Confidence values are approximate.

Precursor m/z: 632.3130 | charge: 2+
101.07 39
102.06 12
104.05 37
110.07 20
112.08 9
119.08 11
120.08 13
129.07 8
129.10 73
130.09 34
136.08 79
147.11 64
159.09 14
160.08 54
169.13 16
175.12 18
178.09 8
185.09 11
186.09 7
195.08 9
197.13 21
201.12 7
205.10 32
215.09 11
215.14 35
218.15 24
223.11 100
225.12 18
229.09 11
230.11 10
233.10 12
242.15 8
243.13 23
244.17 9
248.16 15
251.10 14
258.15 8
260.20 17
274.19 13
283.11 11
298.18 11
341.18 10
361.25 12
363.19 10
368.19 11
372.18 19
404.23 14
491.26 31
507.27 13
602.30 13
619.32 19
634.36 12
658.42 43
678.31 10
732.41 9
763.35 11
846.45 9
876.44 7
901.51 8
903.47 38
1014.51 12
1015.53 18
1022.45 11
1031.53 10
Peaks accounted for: 147.11 = y1 | 218.15 = y2 | 404.23 = y3 | 491.26 = y4 | 619.32 = y5 | 732.41 = y6 | 846.45 = y7 | 903.47 = y8 | 1031.53 = y9 | 233.10 = b2 | 129.10 = y1-H2O | 130.09 = y1-NH3 | 201.12 = y2-NH3 | 602.30 = y5-NH3 | 1014.51 = y9-NH3 | 507.27 = y9-H2O(2+) | 215.09 = b2-H2O | 205.10 = a2 | 101.07 = immonium Q | 104.05 = immonium M | 159.09 = immonium W
Suggested sequence: MTQGNIQSWAK [0.99]
Chemical formula: C54H86N16O17S
Matched intensity: 40%
Protein: Acetyltransferase component of pyruvate dehydrogenase complex (LAT1, Q5AGX8)
Position in protein: 56-66
Measured neutral mass: 1262.611 Da
Termini: one end was not made by the enzyme
Stretches of unproven order: M1-T2

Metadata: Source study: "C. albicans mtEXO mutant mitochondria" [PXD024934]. Origin (species): Candida albicans. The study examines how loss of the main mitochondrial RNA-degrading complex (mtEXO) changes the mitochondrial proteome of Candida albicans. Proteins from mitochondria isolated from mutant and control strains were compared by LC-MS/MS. Conditions of this sample: material: isolated mitochondria; extract: FASP trypsin digest. The proteins were cleaved with trypsin. Instrument: LTQ Orbitrap Elite (fragmentation by HCD).